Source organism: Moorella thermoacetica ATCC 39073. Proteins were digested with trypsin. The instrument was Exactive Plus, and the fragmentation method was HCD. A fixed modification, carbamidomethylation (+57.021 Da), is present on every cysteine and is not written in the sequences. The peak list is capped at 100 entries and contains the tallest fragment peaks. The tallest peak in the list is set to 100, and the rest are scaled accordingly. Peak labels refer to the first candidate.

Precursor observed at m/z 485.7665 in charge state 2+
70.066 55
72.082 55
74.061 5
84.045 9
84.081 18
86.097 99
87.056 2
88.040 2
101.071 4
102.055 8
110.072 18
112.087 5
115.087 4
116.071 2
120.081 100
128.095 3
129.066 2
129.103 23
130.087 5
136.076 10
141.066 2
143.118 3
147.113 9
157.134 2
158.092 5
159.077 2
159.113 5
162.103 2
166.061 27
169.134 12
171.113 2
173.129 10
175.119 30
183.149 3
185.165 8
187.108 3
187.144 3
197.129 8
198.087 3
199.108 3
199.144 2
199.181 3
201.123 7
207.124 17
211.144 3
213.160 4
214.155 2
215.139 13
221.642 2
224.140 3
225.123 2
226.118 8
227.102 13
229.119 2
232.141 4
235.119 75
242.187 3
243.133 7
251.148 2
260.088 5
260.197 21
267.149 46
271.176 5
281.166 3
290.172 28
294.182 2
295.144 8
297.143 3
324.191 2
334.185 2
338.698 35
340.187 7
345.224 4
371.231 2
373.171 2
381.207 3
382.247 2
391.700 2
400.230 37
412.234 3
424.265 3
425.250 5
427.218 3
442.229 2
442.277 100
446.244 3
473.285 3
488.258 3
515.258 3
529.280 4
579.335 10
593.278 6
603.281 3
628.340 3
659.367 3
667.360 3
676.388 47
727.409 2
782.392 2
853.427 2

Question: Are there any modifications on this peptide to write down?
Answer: No, there is none to report.

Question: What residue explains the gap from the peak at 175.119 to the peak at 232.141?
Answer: The observed gap, 57.022, agrees with the residue mass of glycine (G), 57.021.

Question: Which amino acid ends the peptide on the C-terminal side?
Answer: It is arginine (R).

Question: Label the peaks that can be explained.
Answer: y1+ +R (175.119) | y2+ +G (232.141) | y3+ +L (345.224) | y4+ +P (442.277) | y4++ (221.642) | y5+ +H (579.335) | y5++ (290.172) | y6+ +P (676.388) | y6++ (338.698) | y7++ +F (412.234) | b2+ +FF (295.144) | y1-NH3+ (158.092) | y4-H2O+ (424.265) | y4-NH3+ (425.250) | y6-NH3+ (659.367) | a2+ (267.149) | internal LG-CO (143.118) | internal LG (171.113) | internal PL-CO (183.149) | internal PH-CO (207.124) | internal PL (211.144) | internal PH (235.119) | imm(P) (70.066) | imm(L/I) (86.097) | imm(H) (110.072) | imm(R-NH3) (112.087) | imm(F) (120.081)

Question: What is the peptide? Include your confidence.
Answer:
* FFPHPLGR: secure, 99%

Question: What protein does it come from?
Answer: Amidohydrolase (Moth_1957, Q2RH34), residues 357 to 364 (other genes whose proteins hold it: 2).

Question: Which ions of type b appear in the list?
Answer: b2.

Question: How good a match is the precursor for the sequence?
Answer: 0.0 ppm, based on a calculated m/z of 485.7665.

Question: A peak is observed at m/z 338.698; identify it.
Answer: m/z: 338.698 | Ion: y6++ | Description: the last 6 residues (PHPLGR), charge 2+